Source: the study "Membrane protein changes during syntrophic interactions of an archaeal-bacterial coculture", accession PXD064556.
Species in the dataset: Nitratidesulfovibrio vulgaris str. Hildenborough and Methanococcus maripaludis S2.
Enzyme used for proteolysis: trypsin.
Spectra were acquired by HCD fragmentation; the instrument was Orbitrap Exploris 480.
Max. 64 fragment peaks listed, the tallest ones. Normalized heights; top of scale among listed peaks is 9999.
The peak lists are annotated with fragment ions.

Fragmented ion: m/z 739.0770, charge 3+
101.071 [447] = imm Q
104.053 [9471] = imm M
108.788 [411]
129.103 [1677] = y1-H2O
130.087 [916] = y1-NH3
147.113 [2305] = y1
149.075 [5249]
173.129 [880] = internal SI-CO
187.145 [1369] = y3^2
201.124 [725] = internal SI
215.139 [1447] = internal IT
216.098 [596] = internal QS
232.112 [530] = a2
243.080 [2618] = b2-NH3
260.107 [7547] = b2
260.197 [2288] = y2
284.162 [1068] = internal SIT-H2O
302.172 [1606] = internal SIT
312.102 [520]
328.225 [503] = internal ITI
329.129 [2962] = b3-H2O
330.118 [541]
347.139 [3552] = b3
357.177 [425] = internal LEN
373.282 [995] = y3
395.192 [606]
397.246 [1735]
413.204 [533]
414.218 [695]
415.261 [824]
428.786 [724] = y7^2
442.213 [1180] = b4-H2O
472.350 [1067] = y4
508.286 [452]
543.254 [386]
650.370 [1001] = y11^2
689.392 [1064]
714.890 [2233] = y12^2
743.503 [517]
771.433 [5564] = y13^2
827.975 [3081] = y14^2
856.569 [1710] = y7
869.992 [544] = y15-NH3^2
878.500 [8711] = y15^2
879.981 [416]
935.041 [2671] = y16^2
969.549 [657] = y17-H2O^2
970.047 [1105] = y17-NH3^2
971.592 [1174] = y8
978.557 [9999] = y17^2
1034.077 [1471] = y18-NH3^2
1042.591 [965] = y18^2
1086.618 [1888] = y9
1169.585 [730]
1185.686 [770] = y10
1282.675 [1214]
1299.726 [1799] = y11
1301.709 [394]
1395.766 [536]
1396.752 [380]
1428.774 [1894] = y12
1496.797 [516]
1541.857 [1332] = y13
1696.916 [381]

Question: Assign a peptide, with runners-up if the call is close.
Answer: MQSITILENVDDIRDVLLK - secure